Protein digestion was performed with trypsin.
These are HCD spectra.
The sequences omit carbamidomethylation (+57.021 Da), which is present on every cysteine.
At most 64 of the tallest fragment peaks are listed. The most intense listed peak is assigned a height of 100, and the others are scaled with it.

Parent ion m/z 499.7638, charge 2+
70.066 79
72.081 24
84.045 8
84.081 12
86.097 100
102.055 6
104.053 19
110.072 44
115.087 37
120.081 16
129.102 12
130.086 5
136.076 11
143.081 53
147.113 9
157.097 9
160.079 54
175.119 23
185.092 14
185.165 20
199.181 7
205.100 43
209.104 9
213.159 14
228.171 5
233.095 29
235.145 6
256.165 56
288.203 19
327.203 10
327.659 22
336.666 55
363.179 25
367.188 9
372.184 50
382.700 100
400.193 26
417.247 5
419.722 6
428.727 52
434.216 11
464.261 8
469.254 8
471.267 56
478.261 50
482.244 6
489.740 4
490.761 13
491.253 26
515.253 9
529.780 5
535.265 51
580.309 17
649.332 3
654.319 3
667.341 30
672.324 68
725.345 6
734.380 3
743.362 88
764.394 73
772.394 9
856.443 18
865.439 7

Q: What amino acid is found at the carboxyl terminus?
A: Arginine, R.

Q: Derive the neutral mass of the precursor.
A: By the relation M = (m/z − 1.00728) × 2, M is 997.513 Da.

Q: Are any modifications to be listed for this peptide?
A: Affirmative: carbamylation on the N-terminus.

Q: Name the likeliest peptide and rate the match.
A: [+43.0058]-VIAHTQMR
Confidence: almost certain

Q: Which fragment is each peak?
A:
* 72.081 = V immonium
* 84.045 = Q-NH3 immonium
* 86.097 = L/I immonium
* 104.053 = M immonium
* 110.072 = H immonium
* 115.087 = a1
* 143.081 = b1
* 175.119 = y1
* 209.104 = int AH
* 228.171 = a2
* 256.165 = b2
* 327.203 = b3
* 327.659 = y5-H2O^2+
* 336.666 = y5^2+
* 363.179 = y6-H2O^2+
* 372.184 = y6^2+
* 419.722 = y7-H2O^2+
* 428.727 = y7^2+
* 434.216 = y3
* 464.261 = b4
* 490.761 = precursor-H2O^2+
* 491.253 = precursor-NH3^2+
* 535.265 = y4
* 654.319 = y5-H2O
* 672.324 = y5
* 725.345 = y6-H2O
* 743.362 = y6
* 856.443 = y7

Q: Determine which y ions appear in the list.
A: y1, y3, y4, y5, y6 and y7.

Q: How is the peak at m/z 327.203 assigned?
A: The ion b3 gives the peak at m/z 327.203; it corresponds to the first 3 residues (VIA), charge 1+.